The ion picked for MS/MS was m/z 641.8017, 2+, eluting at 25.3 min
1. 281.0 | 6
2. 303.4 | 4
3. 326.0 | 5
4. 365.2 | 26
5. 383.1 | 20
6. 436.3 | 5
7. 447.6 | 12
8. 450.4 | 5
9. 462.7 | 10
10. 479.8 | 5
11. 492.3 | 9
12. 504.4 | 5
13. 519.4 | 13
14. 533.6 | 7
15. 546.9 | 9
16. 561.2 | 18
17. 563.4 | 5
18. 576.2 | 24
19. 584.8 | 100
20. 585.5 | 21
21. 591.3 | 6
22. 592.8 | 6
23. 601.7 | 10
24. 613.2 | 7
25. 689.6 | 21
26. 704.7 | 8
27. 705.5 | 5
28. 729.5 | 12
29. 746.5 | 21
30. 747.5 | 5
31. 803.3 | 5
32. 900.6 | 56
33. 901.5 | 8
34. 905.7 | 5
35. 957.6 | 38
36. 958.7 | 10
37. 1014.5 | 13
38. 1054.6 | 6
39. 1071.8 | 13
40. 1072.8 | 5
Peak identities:
303.4  y2
447.6  y4
504.4  y5
561.2  y6
689.6  y8
746.5  y9
803.3  y10
900.6  y11
957.6  y12
1014.5  y13
1071.8  y14
584.8  y15^2
383.1  b6
729.5  y9-NH3
1054.6  y14-NH3
365.2  b6-H2O
519.4  b8-H2O
747.5  y9 M+1
901.5  y11 M+1
958.7  y12 M+1
1072.8  y14 M+1
Assignment: GGPGGGPGGAGGGSGQR, firm, 99%
Calculated monoisotopic mass: 1281.5810 Da
Share of listed intensity explained: 72%
Protein: Phosphofurin acidic cluster sorting protein 1 (PACS1, A0AAA9TF84)
Residues: 5-21

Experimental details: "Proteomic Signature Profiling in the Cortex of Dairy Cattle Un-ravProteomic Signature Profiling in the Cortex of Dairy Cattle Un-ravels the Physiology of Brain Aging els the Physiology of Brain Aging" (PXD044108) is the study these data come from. Origin (species): Bos taurus. Peptides were produced with trypsin as the protease. Acquisition details: instrument LTQ Orbitrap, fragmentation CID. Fragment tolerance: 0.5 m/z.